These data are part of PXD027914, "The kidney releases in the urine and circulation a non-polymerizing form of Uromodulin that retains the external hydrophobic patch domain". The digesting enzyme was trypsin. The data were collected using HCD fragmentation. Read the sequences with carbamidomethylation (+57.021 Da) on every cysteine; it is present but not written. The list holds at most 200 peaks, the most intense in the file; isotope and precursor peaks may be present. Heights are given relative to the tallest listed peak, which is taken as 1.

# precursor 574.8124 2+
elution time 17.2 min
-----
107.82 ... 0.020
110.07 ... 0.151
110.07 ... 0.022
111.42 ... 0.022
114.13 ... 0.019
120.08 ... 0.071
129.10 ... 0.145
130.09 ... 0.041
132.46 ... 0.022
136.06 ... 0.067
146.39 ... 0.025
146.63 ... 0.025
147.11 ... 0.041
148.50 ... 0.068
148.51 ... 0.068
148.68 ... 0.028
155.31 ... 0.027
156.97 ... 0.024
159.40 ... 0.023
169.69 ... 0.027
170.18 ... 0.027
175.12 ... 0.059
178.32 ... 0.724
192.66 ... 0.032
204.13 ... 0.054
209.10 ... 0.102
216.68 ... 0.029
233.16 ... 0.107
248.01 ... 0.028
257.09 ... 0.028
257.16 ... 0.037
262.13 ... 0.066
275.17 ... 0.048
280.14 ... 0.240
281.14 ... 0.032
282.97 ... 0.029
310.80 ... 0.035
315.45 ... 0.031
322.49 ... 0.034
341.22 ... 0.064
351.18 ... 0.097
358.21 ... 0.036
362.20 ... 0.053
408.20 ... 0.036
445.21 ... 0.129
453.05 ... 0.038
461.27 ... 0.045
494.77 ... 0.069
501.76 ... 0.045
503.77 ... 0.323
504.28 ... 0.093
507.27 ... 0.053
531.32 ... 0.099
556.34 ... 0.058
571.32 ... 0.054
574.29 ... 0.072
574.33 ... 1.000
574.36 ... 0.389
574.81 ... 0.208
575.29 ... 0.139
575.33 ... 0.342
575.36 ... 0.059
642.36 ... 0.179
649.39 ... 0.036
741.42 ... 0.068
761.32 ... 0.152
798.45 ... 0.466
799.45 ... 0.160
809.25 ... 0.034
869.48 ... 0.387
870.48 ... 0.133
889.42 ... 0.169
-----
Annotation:
175.12  y_1
571.32  y_5
642.36  y_6
741.42  y_7
798.45  y_8
869.48  y_9
503.77  y_10++
280.14  b_3
351.18  b_4
408.20  b_5
507.27  b_6
494.77  y_10-H2O++
262.13  b_3-H2O
574.81  precursor++
209.10  internal-AH
110.07  immonium H
281.14  b_3 iso1
504.28  y_10++ iso1
799.45  y_8 iso1
870.48  y_9 iso1
Proposed sequence: AAHAGVAPELGR
Conf.: confident
Close rivals: n/a
Mods: none; Calculated mass: 1147.6098 Da; Error: +0.4 ppm; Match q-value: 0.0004; Precursor neutral mass: 1147.610 Da